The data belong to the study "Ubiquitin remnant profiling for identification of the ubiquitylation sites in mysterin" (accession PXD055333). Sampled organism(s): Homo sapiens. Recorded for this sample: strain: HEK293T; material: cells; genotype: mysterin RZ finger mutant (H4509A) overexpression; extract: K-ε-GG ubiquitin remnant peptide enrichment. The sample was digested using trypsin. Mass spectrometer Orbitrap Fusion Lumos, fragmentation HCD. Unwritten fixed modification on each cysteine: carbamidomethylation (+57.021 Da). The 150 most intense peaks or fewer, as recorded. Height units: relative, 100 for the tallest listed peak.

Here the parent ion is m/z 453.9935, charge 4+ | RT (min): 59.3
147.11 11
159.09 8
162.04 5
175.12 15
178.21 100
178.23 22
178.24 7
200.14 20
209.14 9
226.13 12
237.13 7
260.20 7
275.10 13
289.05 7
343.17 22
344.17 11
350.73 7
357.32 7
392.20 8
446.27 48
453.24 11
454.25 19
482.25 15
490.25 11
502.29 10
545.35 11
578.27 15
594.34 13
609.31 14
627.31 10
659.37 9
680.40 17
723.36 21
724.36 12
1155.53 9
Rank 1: FGK(gg)THPVCNLVASLR
Estimated probability: 0.90
Modifications: a diglycine remnant of ubiquitin on K3; Theoretical neutral mass: 1811.9465 Da; Precursor error: -0.9 ppm; Bonds covered: 5 of 14; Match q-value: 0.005; Protein match: Ubiquitin conjugation factor E4 B (UBE4B, O95155); Position in protein: 556-570; Protein's organism: Homo sapiens; Observed mass: 1811.945 Da; Stretches of unproven order: F1-H5, P6-N9, A12-L14
Peak assignments:
  175.12 y1
  446.27 y4
  545.35 y5
  343.17 b5++
  1155.53 b9
  578.27 b9++